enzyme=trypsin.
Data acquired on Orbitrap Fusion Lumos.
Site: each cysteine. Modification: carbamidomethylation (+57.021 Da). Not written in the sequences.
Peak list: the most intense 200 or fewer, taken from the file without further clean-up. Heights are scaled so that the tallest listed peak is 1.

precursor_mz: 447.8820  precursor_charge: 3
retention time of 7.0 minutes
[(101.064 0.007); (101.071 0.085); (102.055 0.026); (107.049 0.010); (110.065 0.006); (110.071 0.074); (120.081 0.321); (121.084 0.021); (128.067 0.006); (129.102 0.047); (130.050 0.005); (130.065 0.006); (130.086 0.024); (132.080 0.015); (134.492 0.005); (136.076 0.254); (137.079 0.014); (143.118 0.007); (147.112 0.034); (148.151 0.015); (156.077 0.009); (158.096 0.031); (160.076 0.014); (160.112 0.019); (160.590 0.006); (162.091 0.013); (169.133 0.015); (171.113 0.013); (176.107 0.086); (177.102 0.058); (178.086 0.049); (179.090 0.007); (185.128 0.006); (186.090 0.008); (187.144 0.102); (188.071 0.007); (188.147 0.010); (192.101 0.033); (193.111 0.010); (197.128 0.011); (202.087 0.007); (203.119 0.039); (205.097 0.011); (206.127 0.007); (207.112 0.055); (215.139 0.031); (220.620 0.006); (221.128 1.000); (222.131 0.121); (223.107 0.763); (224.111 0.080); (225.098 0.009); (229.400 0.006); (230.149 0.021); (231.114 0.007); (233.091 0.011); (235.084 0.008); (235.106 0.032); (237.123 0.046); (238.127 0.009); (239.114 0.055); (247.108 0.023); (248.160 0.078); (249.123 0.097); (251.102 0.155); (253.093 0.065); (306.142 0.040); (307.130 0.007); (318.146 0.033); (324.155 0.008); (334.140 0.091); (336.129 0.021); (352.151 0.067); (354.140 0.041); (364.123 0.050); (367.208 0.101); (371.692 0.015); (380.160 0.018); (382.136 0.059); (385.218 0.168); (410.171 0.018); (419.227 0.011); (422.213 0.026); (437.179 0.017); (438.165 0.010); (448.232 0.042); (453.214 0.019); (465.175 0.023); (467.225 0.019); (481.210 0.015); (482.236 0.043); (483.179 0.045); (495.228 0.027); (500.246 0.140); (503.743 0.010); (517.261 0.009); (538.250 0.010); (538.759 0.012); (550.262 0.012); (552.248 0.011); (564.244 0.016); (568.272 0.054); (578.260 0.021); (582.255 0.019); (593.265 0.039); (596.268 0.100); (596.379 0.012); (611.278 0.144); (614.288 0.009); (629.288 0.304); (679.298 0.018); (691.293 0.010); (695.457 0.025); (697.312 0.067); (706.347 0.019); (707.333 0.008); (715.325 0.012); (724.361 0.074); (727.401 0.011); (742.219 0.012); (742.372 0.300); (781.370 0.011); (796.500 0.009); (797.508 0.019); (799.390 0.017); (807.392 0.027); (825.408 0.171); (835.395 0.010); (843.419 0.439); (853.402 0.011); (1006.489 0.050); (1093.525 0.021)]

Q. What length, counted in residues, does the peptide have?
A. Length: 11 residues.

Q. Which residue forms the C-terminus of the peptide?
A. K = lysine.

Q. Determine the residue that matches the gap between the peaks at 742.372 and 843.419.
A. Measured gap 101.047 versus residue mass 101.048: a match to threonine (T).

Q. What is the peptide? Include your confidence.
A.
* TFSYTLEDHTK 99%

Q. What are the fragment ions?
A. 221.128 a2; 223.107 internal SY-CO; 843.419 y7; 120.081 imm. F; 629.288 y5; 742.372 y6; 136.076 imm. Y; 825.408 y7-H2O; 385.218 y3; 251.102 internal SY; 611.278 y5-H2O; 500.246 y4; 222.131 a2 isotope; 187.144 internal TL-CO; 367.208 y3-H2O; 249.123 b2; 334.140 internal SYT-H2O; 224.111 internal SY-CO isotope; 248.160 y2; 110.071 imm. H; 724.361 y6-H2O; 352.151 internal SYT; 253.093 internal DH; 382.136 internal EDH; 239.114 internal HT; 207.112 internal FS-CO; 364.123 internal EDH-H2O; 1006.489 y8; 129.102 y1-H2O; 483.179 internal EDHT; 482.236 y4-H2O; 354.140 internal DHT; 306.142 y5-H2O++; 147.112 y1; 318.146 b3-H2O; 235.106 internal FS; 215.139 internal TL; 495.228 y8-NH3++; 422.213 y7++; 102.055 imm. E; 130.086 y1-NH3; 336.129 internal DHT-H2O; 121.084 imm. F isotope; 230.149 y2-H2O; 582.255 b5-H2O; 481.210 b4-H2O; 371.692 y6++; 137.079 imm. Y isotope; 233.091 internal SY-H2O; 197.128 internal TL-H2O; 193.111 y3++; 503.743 y8++; 188.147 internal TL-CO isotope; 538.250 y9-H2O++; 225.098 internal DH-CO; 231.114 b2-H2O

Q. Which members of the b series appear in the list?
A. b2.

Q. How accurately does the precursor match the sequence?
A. Theoretical m/z 447.8822; mass error -0.5 ppm.

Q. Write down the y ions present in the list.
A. y1, y2, y3, y4, y5, y6, y7 and y8.

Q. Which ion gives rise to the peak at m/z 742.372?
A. m/z: 742.372 | Ion: y6 | Description: the last 6 residues (LEDHTK), charge 1+